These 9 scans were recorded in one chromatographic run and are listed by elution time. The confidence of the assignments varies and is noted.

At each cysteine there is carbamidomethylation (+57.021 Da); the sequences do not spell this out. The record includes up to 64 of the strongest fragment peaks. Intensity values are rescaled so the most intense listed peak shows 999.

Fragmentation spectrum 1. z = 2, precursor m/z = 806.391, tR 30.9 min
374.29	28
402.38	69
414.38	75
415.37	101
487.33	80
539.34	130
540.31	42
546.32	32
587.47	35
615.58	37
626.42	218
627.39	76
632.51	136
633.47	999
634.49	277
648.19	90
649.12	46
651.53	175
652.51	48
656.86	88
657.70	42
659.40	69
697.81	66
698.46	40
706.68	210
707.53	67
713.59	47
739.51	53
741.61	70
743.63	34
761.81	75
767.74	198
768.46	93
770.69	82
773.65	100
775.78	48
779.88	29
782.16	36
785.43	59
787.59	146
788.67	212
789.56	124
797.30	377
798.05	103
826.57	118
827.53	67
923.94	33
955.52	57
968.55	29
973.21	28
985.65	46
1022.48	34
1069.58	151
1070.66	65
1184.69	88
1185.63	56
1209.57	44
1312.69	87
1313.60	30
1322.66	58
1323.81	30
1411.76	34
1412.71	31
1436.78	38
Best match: AQVQDNESLSHLNR with an M+1 precursor, fairly confident, 85%
Chemical formula: C65H107N23O25
Taxon: Mus musculus
Measured neutral mass: 1610.767 Da (M+1 peak)
Identified fragments:
ion	m/z
y(3)	402.38
y(4)	539.34
y(4) isotope	540.31
y(5)	626.42
y(5) isotope	627.39
y(11)++	656.86
y(12)++	706.68
y(6)	739.51
b(7)-NH3	768.46
y(13)++	770.69
b(7)	785.43
parent-H2O++	797.30
y(7)	826.57
y(7) isotope	827.53
y(8)	955.52
b(9)-NH3	968.55
b(9)	985.65
y(9)	1069.58
y(9) isotope	1070.66
y(10)	1184.69
y(10) isotope	1185.63
b(11)	1209.57
y(11)	1312.69
y(11) isotope	1313.60
b(12)	1322.66
b(12) isotope	1323.81
y(12)	1411.76
y(12) isotope	1412.71
b(13)	1436.78

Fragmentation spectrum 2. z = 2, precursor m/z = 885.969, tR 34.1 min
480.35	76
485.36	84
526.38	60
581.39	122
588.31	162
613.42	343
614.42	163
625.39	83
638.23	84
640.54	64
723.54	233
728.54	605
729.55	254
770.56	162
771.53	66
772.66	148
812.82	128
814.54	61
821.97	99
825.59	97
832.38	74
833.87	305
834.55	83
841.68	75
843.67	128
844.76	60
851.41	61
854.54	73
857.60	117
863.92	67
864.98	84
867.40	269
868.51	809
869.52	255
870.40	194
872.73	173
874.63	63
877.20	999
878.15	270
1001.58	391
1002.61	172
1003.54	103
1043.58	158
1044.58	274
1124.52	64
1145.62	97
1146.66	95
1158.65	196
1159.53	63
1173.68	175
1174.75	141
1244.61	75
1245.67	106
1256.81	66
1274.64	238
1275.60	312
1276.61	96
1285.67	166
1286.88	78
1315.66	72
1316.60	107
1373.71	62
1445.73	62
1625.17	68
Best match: QVVAVTGDGTN[Deamidated]DGPALKK, confident, 98%
Chemical formula: C75H127N21O28
Measured neutral mass: 1769.923 Da
Identified fragments:
ion	m/z
b(5)-NH3	480.35
b(6)-NH3	581.39
y(6)	613.42
y(6) isotope	614.42
y(7)	728.54
y(7) isotope	729.55
b(8)	770.56
b(8) isotope	771.53
y(16)++	772.66
y(17)++	821.97
y(8)-H2O	825.59
y(8)	843.67
y(8) isotope	844.76
parent-H2O++	877.20
y(10)	1001.58
y(10) isotope	1002.61
b(11)	1043.58
b(12)	1158.65
b(12) isotope	1159.53
y(12)	1173.68
y(12) isotope	1174.75
y(13)-H2O	1256.81
y(13)	1274.64
y(14)	1373.71

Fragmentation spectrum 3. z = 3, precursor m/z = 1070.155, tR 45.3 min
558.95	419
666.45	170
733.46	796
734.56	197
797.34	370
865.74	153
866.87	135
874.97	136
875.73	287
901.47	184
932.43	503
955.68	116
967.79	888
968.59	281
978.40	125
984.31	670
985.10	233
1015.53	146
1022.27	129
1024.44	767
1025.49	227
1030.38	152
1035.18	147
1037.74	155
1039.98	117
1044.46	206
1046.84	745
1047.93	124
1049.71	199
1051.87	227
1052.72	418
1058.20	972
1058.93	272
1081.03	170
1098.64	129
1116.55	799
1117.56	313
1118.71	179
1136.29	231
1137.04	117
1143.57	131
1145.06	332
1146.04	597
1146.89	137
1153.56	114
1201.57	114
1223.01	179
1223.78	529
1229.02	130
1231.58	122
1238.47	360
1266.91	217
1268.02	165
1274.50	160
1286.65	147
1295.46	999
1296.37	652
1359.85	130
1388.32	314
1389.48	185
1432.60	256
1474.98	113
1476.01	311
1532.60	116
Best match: EESSGEGSGVEILANRPYTDGPGGN[Deamidated]GQYTHK with an M+1 precursor, tentative, 55%
Measured neutral mass: 3207.443 Da (M+1 peak)
Identified fragments:
ion	m/z
y(11)++	558.95
y(6)	733.46
y(6) isotope	734.56
y(15)++	797.34
y(16)++	874.97
y(18)++	967.79
y(19)++	1024.44
b(11)-H2O	1030.38
b(20)++	1046.84
y(11)	1116.55
y(11) isotope	1117.56
y(21)++	1145.06
y(23)++	1223.01
b(25)-H2O++	1229.02
y(12)	1231.58
b(25)++	1238.47
y(24)++ or b(26)++	1266.91
b(13)	1274.50
y(25)++	1295.46
y(26)++	1359.85
y(27)++	1388.32

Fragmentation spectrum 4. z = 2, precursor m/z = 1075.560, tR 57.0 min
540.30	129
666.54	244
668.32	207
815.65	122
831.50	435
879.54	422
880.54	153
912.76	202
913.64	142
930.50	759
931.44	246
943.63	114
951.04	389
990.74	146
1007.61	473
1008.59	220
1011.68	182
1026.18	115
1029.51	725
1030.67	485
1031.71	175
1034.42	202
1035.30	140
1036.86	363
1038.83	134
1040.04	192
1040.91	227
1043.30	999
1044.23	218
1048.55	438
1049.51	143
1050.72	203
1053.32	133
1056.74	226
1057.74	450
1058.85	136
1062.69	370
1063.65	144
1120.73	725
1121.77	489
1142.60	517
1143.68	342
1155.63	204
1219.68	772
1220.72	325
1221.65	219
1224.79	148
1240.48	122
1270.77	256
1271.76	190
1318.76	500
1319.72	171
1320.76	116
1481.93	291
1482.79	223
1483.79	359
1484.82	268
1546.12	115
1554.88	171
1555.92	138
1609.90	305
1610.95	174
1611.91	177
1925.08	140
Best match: SHSEVQYVVLQNVATM[Oxidation]SIK with an M+1 precursor, confident, 99%
Chemical formula: C93H153N25O31S
Taxon: Mus musculus
Measured neutral mass: 2149.105 Da (M+1 peak)
Identified fragments:
ion	m/z
b(5)	540.30
y(6)	666.54
b(6)	668.32
b(7)	831.50
y(8)	879.54
y(8) isotope	880.54
b(8)	930.50
b(8) isotope	931.44
y(9)	1007.61
y(9) isotope	1008.59
b(9)-H2O	1011.68
b(9)	1029.51
b(9) isotope	1030.67
y(10)	1120.73
y(10) isotope	1121.77
b(10)	1142.60
b(10) isotope	1143.68
y(11)	1219.68
y(11) isotope	1220.72
b(11)	1270.77
b(11) isotope	1271.76
y(12)	1318.76
y(12) isotope	1319.72
y(13)	1481.93
y(13) isotope	1482.79
b(13)	1483.79
b(13) isotope	1484.82
b(14)	1554.88
b(14) isotope	1555.92
y(14)	1609.90
y(14) isotope	1610.95
y(17)	1925.08

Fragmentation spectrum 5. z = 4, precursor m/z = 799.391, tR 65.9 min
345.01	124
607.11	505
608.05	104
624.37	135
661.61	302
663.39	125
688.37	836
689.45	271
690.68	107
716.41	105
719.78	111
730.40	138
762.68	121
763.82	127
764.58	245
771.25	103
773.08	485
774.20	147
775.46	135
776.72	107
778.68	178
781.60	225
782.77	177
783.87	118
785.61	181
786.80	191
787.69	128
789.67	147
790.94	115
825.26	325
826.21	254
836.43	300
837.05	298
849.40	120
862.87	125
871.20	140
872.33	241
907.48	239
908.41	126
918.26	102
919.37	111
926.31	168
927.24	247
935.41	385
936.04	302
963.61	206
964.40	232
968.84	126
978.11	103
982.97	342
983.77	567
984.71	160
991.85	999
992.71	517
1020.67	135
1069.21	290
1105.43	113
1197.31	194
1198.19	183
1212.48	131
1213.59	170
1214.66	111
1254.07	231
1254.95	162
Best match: Q[Deamidated]TQFHGSEGRPTAFPVQLPENALPWDDR, doubtful, 35%; else QTQ[Deamidated]FHGSEGRPTAFPVQLPENALPWDDR, doubtful, 15%; else QTQFHGSEGRPTAFPVQLPENALPWDDR with an M+1 precursor, doubtful, 10%; else QTQFHGSEGR[Deamidated]PTAFPVQLPENALPWDDR, doubtful, 5%
Measured neutral mass: 3193.535 Da
Identified fragments, assuming the first:
ion	m/z
y(10)++	607.11
y(11)++	663.39
y(5)	688.37
y(5) isotope	689.45
b(14)-H2O++	764.58
b(14)++	773.08
y(14)++	825.26
b(23)+++	836.43
y(7)	872.33
b(17)++	935.41
b(18)-H2O++ or y(26)-H2O+++	982.97
b(18)++	991.85
b(20)++	1105.43
y(10)	1212.48
b(23)++	1254.07

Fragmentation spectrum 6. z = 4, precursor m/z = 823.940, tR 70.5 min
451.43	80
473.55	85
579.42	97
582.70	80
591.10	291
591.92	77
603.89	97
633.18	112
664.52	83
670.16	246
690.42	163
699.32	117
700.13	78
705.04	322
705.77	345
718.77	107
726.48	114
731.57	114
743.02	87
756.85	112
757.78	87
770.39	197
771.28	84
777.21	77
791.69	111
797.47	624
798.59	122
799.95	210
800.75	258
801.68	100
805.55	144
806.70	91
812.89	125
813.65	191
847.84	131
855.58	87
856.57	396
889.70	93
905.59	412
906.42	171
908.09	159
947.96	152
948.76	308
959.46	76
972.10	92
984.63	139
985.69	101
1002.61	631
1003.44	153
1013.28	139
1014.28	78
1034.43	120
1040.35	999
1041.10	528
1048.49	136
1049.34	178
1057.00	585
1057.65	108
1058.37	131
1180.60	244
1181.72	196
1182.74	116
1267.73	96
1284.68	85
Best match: KPHN[Deamidated]KPSGVPGVSLLSPLSESPVEEFQYIR, doubtful, 30%; else KPHNKPSGVPGVSLLSPLSESPVEEFQYIR with an M+1 precursor, doubtful, 25%
Deamidation and a 13C precursor both add about 1 Da.
Measured neutral mass: 3291.731 Da
Identified fragments, assuming the first:
ion	m/z
y(3)	451.43
y(4)	579.42
b(21)+++	705.04
y(5)	726.48
b(15)++	756.85
b(16)++	800.75
y(6)	855.58
b(25)+++	856.57
b(18)++ or b(26)+++	905.59
y(7)	984.63
y(7) isotope	985.69
b(28)+++	1002.61
b(29)+++	1040.35
b(21)++	1057.00
y(9)	1180.60
y(9) isotope	1181.72
y(10)	1267.73

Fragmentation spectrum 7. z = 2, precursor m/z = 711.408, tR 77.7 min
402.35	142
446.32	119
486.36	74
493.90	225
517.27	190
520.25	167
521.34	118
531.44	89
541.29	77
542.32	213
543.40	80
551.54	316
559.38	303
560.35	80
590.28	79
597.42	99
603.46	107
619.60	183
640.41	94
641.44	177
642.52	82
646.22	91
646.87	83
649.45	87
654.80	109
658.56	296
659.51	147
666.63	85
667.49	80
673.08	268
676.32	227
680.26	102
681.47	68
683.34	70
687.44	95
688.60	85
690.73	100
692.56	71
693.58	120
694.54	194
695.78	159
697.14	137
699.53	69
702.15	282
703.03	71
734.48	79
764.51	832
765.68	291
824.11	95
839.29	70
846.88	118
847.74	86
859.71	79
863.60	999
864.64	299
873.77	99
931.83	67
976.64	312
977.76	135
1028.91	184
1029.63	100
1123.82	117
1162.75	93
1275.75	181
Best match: ALNFLVN[Deamidated]EFLLK, confident, 98%
Chemical formula: C69H108N14O18
Taxon: Mus musculus
Measured neutral mass: 1420.801 Da
Identified fragments:
ion	m/z
b(4)	446.32
a(5)	531.44
b(5)-H2O	541.29
b(5)-NH3	542.32
b(5)-NH3 isotope	543.40
b(5)	559.38
b(5) isotope	560.35
y(10)++	619.60
b(6)-H2O	640.41
b(6)-NH3	641.44
b(6)-NH3 isotope	642.52
y(5)	649.45
b(6)	658.56
b(6) isotope	659.51
y(6)	764.51
y(6) isotope	765.68
y(7)	863.60
y(7) isotope	864.64
y(8)	976.64
y(8) isotope	977.76
y(9)	1123.82
b(10)	1162.75
b(11)	1275.75

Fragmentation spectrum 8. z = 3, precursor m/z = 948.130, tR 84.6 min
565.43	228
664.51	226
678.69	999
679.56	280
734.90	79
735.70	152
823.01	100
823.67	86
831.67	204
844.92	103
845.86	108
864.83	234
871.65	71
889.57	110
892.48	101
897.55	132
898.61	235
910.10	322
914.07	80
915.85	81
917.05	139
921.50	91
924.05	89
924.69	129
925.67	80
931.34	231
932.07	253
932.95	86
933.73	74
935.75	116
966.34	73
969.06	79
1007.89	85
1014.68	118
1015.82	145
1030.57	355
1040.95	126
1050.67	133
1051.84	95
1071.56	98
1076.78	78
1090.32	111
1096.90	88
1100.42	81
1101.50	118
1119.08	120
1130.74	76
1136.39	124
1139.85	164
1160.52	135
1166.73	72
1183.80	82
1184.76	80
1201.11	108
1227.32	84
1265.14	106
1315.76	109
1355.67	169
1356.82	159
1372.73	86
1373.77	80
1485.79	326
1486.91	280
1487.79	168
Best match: TDSGLILEWEEVIPEDPGEGPLGPYK with an M+2 precursor, tentative, 45%
Measured neutral mass: 2841.368 Da (M+2 peak)
Identified fragments:
ion	m/z
y(11)++	565.43
y(13)++	678.69
y(10)	1014.68
y(13)	1355.67
y(13) isotope	1356.82
b(12)	1372.73
b(12) isotope	1373.77
b(13)	1485.79
b(13) isotope	1486.91

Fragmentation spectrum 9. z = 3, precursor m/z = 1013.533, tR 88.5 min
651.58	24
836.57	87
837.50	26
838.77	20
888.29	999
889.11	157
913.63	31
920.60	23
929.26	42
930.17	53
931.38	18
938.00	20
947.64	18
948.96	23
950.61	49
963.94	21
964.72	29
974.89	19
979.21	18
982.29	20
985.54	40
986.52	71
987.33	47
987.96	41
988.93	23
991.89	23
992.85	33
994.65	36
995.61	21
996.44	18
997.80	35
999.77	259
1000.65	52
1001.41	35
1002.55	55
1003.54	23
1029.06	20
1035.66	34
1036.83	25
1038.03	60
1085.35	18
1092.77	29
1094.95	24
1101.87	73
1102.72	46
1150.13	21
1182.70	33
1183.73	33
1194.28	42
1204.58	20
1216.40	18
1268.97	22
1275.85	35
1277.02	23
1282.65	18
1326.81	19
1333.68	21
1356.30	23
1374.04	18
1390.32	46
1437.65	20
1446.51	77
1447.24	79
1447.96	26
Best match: unidentified
Measured neutral mass: 3037.577 Da

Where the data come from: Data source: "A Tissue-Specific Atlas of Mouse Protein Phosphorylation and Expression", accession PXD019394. This sample is of Mus musculus origin. The sample: run type: fraction series; material: brain; extract: whole proteome, in-gel tryptic digest; fraction: 4. Proteins were proteolysed with trypsin. Spectra from LTQ Orbitrap, fragmentation method CID. Fragment tolerance: 0.5 m/z.